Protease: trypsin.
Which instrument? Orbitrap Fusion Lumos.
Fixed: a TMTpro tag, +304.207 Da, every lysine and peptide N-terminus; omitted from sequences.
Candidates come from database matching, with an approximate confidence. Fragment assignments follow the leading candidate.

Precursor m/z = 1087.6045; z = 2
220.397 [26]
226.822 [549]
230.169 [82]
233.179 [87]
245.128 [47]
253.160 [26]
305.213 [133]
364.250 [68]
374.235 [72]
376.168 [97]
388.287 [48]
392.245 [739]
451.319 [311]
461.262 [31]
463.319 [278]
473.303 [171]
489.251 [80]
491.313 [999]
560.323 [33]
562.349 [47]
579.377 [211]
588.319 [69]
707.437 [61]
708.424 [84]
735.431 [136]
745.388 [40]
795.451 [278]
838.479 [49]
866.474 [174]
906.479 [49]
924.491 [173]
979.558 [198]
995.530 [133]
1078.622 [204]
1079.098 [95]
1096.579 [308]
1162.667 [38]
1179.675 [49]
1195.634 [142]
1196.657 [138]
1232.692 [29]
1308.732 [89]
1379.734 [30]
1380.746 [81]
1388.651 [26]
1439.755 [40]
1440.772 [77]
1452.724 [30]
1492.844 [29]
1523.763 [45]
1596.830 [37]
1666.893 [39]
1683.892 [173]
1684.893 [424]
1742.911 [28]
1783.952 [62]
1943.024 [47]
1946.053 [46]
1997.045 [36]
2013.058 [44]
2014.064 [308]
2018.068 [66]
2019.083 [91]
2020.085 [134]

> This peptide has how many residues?
14 residues in total.

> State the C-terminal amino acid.
It is lysine (K).

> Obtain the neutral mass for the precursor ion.
That works out to 2173.194 Da: (m/z − 1.00728) × 2.

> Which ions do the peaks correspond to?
{"y1": 451.319, "y2": 579.377, "y3": 708.424, "y4": 795.451, "y5": 924.491, "y6": 995.530, "y7": 1096.579, "y8": 1195.634, "y9": 1308.732, "y10": 1439.755, "y12": 1683.892, "b1": 392.245, "b2": 491.313, "b4": 735.431, "b5": 866.474, "b6": 979.558, "b7": 1078.622, "b8": 1179.675, "y2-NH3": 562.349, "y5-H2O": 906.479, "b2-H2O": 473.303, "b9-H2O": 1232.692, "a1": 364.250, "a2": 463.319, "a4": 707.437, "a5": 838.479, "p-NH3^2+": 1079.098, "internal-PF": 245.128, "internal-PFM": 376.168, "internal-PFML": 489.251, "internal-PFMLV": 588.319, "cleaved tag": 305.213}

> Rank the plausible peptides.
SVPFMLVTAESEQK
Certainty: 0.99